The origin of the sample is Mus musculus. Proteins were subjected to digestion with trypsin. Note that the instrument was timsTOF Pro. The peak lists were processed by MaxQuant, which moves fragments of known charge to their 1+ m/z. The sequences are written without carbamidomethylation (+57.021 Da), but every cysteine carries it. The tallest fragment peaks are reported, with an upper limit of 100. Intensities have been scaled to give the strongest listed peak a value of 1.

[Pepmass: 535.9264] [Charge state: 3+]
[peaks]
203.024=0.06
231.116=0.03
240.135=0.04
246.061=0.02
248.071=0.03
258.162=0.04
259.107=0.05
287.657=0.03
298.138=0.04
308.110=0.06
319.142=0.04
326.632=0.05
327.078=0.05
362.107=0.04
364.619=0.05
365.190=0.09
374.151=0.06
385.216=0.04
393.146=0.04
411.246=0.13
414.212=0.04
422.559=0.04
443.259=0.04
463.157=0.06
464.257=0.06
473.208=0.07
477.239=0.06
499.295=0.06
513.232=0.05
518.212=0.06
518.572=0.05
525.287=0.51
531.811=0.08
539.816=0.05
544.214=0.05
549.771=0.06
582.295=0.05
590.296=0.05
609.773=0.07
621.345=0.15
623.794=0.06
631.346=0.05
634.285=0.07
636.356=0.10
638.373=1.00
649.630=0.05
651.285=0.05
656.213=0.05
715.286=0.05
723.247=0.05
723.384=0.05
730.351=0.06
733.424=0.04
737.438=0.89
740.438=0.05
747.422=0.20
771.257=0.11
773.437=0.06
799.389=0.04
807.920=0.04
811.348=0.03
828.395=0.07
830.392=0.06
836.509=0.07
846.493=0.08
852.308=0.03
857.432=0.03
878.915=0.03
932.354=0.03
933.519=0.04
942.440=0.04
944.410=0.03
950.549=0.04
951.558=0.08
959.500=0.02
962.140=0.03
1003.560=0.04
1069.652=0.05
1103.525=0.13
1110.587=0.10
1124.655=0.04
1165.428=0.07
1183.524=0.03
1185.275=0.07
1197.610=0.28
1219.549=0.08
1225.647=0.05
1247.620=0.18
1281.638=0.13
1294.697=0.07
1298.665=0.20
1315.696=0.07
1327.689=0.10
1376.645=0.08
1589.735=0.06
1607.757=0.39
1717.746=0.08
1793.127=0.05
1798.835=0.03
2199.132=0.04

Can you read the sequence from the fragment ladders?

The neutral mass calculated from the precursor m/z 535.9264 and charge 3+ is 1604.757 Da.

Series: y; read from: C-terminus; start: water plus a proton (19.018):
y 411.246: +392.228 = a gap, left open
y 525.287: +114.041 = N
y 638.373: +113.086 = L/I
y 737.438: +99.065 = V
y 836.509: +99.071 = V
y 950.549: +114.040 = N
y 1110.587: +160.038 = C(+57.02)
y 1197.610: +87.023 = S
y 1298.665: +101.055 = T
Subtract the last y ion from the whole peptide (MH+): 307.10 = possibly C(+57.02) + F (order not shown)

b ladder, starting at 1.007 for a proton, read from the N-terminus:
b2 308.110: +307.103 = possibly C(+57.02) + F (order not shown)
b 656.213: +348.103 = a gap, left open

That gives (307.103 Da)TSCNVVLN(392.228 Da); these steps do not settle the rest. Mass does not tell L from I, so L stands for either.

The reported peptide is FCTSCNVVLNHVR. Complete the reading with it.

Gap 307.103 -> FC[+57.0215] (307.099)
Gap 392.228 -> HVR (392.228)
Its calculated mass is 1604.755 Da, and the precursor gives 1604.757.

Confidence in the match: 0.99
Identified fragments:
SC internal 248.071
b(2) 308.110
LNH internal 365.190
CNV internal 374.151
y(3) 411.246
TSCN internal 463.157
VLNH internal 464.257
y(4) 525.287
y(10)-H2O²⁺ 590.296
y(5)-NH3 621.345
y(5) 638.373
b(5) 656.213
y(6) 737.438
y(7) 836.509
b(7)-NH3 852.308
y(8)-NH3 933.519
y(8) 950.549
y(9) 1110.587
y(10) 1197.610
y(11)-NH3 1281.638
y(11) 1298.665